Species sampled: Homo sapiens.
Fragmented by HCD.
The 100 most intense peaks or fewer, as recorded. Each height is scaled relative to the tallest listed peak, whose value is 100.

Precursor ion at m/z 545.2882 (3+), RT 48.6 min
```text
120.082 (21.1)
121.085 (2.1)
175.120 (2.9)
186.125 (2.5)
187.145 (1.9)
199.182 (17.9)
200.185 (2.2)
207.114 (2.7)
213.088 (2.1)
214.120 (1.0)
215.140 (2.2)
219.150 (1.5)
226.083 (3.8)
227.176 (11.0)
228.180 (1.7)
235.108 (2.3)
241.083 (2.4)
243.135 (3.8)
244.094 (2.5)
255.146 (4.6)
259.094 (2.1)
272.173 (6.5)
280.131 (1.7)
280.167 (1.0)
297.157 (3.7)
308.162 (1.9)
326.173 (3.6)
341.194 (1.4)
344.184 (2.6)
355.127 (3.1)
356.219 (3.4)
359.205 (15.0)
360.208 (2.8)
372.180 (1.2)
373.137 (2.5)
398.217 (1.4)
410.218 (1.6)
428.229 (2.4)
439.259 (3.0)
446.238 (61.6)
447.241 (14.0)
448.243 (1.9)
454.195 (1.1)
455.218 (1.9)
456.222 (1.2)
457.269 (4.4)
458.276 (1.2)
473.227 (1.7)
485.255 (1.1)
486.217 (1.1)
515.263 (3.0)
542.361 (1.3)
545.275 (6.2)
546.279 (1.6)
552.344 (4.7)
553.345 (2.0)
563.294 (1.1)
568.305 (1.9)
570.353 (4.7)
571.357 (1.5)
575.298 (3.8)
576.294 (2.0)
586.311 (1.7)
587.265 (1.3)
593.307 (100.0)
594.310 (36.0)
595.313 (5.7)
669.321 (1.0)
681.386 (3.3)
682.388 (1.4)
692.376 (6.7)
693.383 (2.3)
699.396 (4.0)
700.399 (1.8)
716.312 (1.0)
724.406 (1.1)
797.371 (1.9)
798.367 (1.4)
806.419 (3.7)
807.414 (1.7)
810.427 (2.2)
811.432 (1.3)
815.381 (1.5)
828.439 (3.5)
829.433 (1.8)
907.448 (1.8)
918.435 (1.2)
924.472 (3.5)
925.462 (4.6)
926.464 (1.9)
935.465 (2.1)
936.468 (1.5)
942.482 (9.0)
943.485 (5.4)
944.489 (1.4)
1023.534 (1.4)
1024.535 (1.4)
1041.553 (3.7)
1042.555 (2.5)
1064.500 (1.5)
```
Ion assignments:
m/z 175.120: y1 +R
m/z 272.173: y2 +P
m/z 359.205: y3 +S
m/z 446.238: y4 +S
m/z 593.307: y5 +F
m/z 297.157: y5 2+
m/z 692.376: y6 +V
m/z 806.419: y7 +N
m/z 935.465: y8 +E
m/z 1064.500: y9 +E
m/z 227.176: b2 +LL
m/z 356.219: b3 +E
m/z 457.269: b4 +T
m/z 570.353: b5 +L
m/z 699.396: b6 +E
m/z 828.439: b7 +E
m/z 942.482: b8 +N
m/z 1041.553: b9 +V
m/z 255.146: y2-NH3
m/z 341.194: y3-H2O
m/z 428.229: y4-H2O
m/z 575.298: y5-H2O
m/z 918.435: y8-NH3
m/z 439.259: b4-H2O
m/z 552.344: b5-H2O
m/z 681.386: b6-H2O
m/z 810.427: b7-H2O
m/z 924.472: b8-H2O
m/z 925.462: b8-NH3
m/z 1023.534: b9-H2O
m/z 199.182: a2
m/z 542.361: a5
m/z 186.125: internal NV-CO
m/z 187.145: internal TL-CO
m/z 207.114: internal FS-CO
m/z 214.120: internal NV
m/z 215.140: internal TL
m/z 226.083: internal EN-H2O
m/z 235.108: internal FS
m/z 241.083: internal EE-H2O
m/z 243.135: internal LE
m/z 244.094: internal EN
m/z 259.094: internal EE
m/z 326.173: internal LET-H2O
m/z 344.184: internal LET
m/z 355.127: internal EEN-H2O
m/z 372.180: internal LEE
m/z 373.137: internal EEN
m/z 473.227: internal ETLE
m/z 120.082: F immonium
m/z 121.085: F immonium isotope
m/z 200.185: a2 isotope
m/z 228.180: b2 isotope
m/z 360.208: y3 isotope
m/z 447.241: y4 isotope
m/z 448.243: y4 2nd isotope
m/z 458.276: b4 isotope
m/z 553.345: b5-H2O isotope
m/z 571.357: b5 isotope
m/z 594.310: y5 isotope
m/z 595.313: y5 2nd isotope
m/z 682.388: b6-H2O isotope
m/z 693.383: y6 isotope
m/z 700.399: b6 isotope
m/z 811.432: b7-H2O isotope
m/z 926.464: b8-NH3 isotope
m/z 936.468: y8 isotope
m/z 943.485: b8 isotope
m/z 944.489: b8 2nd isotope
m/z 1024.535: b9-H2O isotope
m/z 1042.555: b9 isotope
Proposed peptides:
#1 LLETLEENVFSSPR | 99%
Precursor mass error: +4.2 ppm | Explained intensity: 90% | Cleavages seen: 12 of 13 | Protein match: Leucine-rich repeat and immunoglobulin-like domain-containing nogo receptor-interacting protein 2 (LINGO2, Q7L985) | Residues: 332-345 | Protein's organism: Homo sapiens | Precursor neutral mass: 1632.843 Da | Order not fixed by the main ion series: none